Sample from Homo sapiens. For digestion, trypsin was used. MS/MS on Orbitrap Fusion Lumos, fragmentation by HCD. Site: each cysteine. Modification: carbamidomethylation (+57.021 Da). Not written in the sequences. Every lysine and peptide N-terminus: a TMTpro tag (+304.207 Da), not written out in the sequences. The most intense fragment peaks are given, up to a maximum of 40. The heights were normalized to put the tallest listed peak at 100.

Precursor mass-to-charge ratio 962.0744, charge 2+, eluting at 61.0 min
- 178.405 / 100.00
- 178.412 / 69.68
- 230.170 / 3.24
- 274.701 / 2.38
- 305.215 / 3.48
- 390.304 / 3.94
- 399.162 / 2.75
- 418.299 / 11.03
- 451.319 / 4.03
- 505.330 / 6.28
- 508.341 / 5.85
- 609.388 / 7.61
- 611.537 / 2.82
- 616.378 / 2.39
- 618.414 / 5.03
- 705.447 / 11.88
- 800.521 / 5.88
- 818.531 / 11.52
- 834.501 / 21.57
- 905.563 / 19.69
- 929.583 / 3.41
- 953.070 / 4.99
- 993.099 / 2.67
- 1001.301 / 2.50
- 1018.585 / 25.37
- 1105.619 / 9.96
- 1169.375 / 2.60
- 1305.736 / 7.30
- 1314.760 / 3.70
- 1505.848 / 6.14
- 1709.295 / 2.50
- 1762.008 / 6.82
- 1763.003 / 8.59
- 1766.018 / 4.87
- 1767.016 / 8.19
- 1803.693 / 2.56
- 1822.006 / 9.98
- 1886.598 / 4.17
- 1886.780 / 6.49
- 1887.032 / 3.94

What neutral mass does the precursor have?
1922.134 Da, obtained as 2 × (m/z − 1.00728).

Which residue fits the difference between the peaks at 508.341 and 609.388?
The gap comes to 101.047. The residue that fits is threonine (T), residue mass 101.048.

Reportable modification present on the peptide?
No, none.

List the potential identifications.
LSLSLSPSPQTGK
Probability correct: 99%

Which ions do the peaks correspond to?
305.215 whole tag; 390.304 a1; 418.299 b1; 451.319 y1; 505.330 b2; 508.341 y2; 609.388 y3; 618.414 b3; 705.447 b4; 800.521 b5-18; 818.531 b5; 834.501 y5; 905.563 b6; 953.070 prec-18^2+; 1018.585 y7; 1105.619 y8; 1305.736 y10; 1314.760 b10; 1505.848 y12

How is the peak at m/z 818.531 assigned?
Identity of m/z 818.531: b5 - the first 5 residues (LSLSL), charge 1+.

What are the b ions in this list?
b1, b2, b3, b4, b5, b6 and b10.

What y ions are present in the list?
y1, y2, y3, y5, y7, y8, y10 and y12.

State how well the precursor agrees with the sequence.
Taking 962.0740 as the calculated m/z, the error equals +0.5 ppm.